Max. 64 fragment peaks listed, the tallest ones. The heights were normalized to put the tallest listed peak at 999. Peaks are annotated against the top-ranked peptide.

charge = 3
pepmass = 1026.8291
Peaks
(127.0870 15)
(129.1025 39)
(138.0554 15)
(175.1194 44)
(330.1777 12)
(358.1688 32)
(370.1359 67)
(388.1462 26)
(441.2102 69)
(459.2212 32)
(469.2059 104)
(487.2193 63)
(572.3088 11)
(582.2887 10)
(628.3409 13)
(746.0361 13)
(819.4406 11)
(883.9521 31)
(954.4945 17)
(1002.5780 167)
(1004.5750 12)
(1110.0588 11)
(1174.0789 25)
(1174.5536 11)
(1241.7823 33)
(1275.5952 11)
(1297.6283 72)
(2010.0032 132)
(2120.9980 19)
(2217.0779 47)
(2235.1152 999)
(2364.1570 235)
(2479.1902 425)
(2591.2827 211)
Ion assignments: 175.1194 is y1 +R | 572.3088 is y6 | 954.4945 is y10 | 819.4406 is y15(2+) | 883.9521 is y16(2+) +E | 2010.0032 is y19 +GGE | 2235.1152 is y21 +PQ | 2364.1570 is y22 +E | 2479.1902 is y23 +D | 388.1462 is b5 | 487.2193 is b6 +V | 2217.0779 is y21-H2O | 1174.0789 is y22-NH3(2+) | 370.1359 is b5-H2O | 469.2059 is b6-H2O | 582.2887 is b7-H2O | 459.2212 is a6
Sequences that fit:
* ESGGGVIDEPQGGEEEWVLRPSPTPAATGR - 0.90
Modified residues: none | Chemical formula: C131H204N38O48 | Calculated monoisotopic mass: 3077.4690 Da | Precursor mass error: -1.2 ppm | Explained intensity: 75% | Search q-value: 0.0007 | From protein: C2HC/C3H-type domain-containing protein (Tb07.21H15.370, Q57XS3) | Protein positions: 264-293 | Organism: Trypanosoma brucei | Observed mass: 3077.465 Da

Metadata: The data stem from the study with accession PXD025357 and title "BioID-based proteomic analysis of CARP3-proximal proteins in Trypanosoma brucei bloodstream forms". The specimen is from Trypanosoma brucei. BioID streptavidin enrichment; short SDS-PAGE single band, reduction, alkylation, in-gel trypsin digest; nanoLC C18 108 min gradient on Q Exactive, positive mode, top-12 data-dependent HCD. The sample: material: cells; time: bloodstream form. The proteins had been digested by trypsin. The data come from Q Exactive. The peak lists were processed by MaxQuant, which moves fragments of known charge to their 1+ m/z.